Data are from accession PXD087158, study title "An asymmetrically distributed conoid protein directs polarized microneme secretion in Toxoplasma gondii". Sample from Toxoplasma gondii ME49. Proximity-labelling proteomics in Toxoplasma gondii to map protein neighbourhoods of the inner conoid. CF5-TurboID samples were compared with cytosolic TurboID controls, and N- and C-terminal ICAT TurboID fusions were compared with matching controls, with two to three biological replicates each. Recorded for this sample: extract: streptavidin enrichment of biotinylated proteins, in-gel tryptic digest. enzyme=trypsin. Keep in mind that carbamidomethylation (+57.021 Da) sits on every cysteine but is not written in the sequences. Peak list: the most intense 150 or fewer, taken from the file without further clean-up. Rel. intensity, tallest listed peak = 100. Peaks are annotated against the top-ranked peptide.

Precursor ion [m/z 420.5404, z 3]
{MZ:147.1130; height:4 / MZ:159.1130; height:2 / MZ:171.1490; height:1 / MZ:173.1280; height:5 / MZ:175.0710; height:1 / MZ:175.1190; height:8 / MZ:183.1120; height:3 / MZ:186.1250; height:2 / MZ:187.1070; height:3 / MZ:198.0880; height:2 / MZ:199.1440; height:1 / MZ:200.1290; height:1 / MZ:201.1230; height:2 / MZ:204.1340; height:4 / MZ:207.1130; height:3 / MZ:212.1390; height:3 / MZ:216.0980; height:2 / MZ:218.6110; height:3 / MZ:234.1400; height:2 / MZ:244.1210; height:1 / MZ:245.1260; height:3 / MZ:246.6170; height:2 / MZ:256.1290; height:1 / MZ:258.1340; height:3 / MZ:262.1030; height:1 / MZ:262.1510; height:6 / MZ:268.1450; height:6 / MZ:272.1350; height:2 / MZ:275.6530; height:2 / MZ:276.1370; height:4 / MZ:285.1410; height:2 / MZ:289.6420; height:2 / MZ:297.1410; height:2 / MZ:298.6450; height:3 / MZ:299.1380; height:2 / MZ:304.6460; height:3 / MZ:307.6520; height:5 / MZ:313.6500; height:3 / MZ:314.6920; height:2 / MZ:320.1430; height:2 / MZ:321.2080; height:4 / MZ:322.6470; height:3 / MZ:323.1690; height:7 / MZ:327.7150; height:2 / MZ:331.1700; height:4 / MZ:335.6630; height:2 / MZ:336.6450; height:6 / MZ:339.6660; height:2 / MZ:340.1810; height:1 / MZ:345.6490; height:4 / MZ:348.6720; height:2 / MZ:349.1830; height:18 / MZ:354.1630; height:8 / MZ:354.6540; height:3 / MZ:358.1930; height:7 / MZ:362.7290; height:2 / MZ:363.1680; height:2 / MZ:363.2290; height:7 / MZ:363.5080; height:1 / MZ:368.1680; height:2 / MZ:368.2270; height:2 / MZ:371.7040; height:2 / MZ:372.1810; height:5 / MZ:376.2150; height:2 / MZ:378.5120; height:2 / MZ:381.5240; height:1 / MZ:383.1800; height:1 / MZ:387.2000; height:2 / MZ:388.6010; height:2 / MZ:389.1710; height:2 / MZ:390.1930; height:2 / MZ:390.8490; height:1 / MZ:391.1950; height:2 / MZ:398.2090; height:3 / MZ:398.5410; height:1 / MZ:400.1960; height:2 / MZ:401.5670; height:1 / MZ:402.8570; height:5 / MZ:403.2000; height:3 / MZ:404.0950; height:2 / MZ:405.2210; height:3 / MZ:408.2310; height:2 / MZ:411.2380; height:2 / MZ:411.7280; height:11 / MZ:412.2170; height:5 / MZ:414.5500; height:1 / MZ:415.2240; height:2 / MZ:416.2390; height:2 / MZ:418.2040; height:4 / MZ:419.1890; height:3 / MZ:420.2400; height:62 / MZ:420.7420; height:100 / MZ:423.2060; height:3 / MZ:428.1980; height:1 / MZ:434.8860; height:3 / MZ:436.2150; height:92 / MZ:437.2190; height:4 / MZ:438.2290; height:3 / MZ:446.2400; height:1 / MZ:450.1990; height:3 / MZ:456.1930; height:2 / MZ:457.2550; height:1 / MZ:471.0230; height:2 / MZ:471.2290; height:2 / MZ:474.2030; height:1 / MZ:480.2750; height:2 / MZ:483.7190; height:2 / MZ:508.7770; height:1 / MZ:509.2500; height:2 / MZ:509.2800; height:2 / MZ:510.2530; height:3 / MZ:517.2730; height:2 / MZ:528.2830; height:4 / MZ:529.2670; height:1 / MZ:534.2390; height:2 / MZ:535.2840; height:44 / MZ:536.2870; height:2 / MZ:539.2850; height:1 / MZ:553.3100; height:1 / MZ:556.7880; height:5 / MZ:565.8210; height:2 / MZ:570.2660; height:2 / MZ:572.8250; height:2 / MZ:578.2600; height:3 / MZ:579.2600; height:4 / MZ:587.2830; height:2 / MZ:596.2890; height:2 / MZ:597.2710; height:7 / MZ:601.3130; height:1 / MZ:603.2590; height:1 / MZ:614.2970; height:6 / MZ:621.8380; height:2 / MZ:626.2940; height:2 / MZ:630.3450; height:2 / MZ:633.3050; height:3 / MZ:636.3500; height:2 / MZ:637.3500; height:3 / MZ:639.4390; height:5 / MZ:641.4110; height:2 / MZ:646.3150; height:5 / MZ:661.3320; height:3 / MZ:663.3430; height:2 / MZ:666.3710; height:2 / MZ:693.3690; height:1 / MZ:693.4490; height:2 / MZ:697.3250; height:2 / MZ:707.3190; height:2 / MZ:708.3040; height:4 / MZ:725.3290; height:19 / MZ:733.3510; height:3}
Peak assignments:
175.1190  y1 +R
262.1510  y2 +S
349.1830  y3 +S
436.2150  y4 +S
218.6110  y4^2
535.2840  y5 +V
268.1450  y5^2
663.3430  y6 +Q
556.7880  y10^2
276.1370  b2 +M[+15.9949]K
423.2060  b3 +F
597.2710  b5 +SS
299.1380  b5^2
725.3290  b6 +Q
363.1680  b6^2
245.1260  y2-NH3
331.1700  y3-H2O
418.2040  y4-H2O
517.2730  y5-H2O
646.3150  y6-NH3
323.1690  y6-H2O^2
733.3510  y7-NH3
212.1390  b2-CH4SO
446.2400  b4-CH4SO
246.6170  b4-H2O^2
579.2600  b5-H2O
661.3320  b6-CH4SO
707.3190  b6-H2O
708.3040  b6-NH3
354.1630  b6-H2O^2
354.6540  b6-NH3^2
159.1130  int. VS-CO
175.0710  int. SS
187.1070  int. VS
198.0880  int. SQ-H2O
216.0980  int. SQ
262.1030  int. SSS
450.1990  int. FSSQ
437.2190  y4 isotope
536.2870  y5 isotope
Proposed peptide: M[+15.9949]KFSSQVSSSR
Match confidence: 0.99
Modified residues: oxidation on M1
Calculated monoisotopic mass: 1258.5976 Da
Precursor mass error: +1.4 ppm
Cleavages seen: 9 of 10
Precursor neutral mass: 1258.599 Da